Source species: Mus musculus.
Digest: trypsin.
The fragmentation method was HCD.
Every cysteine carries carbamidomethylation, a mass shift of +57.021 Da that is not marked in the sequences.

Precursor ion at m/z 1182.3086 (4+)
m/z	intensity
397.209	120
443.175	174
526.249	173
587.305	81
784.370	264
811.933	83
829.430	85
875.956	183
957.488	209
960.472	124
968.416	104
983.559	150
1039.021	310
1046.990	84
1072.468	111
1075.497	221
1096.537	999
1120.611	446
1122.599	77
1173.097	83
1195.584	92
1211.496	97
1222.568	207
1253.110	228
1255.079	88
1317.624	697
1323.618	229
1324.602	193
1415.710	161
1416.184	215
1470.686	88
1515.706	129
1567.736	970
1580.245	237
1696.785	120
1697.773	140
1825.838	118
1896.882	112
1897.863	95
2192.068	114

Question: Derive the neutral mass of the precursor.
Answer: Take the m/z, subtract 1.00728, multiply what remains by 4, and you get 4725.205 Da.

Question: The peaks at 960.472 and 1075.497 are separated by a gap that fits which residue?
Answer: Delta = 115.025; match: aspartate (D) (residue mass 115.027).

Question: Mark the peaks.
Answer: b18++ 1096.537 | y13+ 1567.736 | b22++ 1317.624 | b10+ 1120.611 | b17++ 1039.021 | y13++ 784.370 | b27++ 1580.245 | y11+ 1323.618 | b21++ 1253.110 | y9+ 1075.497 | b16++ 957.488 | y10+ 1222.568 | b15++ 875.956 | PTDE internal 443.175 | PVAEE internal 526.249 | b9+ 983.559 | b26++ 1515.706 | y8+ 960.472 | EPVA internal 397.209 | y14+ 1696.785 | y15+ 1825.838 | b18+ 2192.068 | y16+ 1896.882 | b20++ 1195.584 | y12+ 1470.686 | y7+ 829.430 | y18++ 1046.990 | b14++ 811.933 | y5+ 587.305

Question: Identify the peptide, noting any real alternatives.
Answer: RITVEEALAHPYLEQYYDPTDEPVAEEPFTFDMELDDLPK, 0.99

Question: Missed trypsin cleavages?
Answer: The number of missed sites is 1: after R1.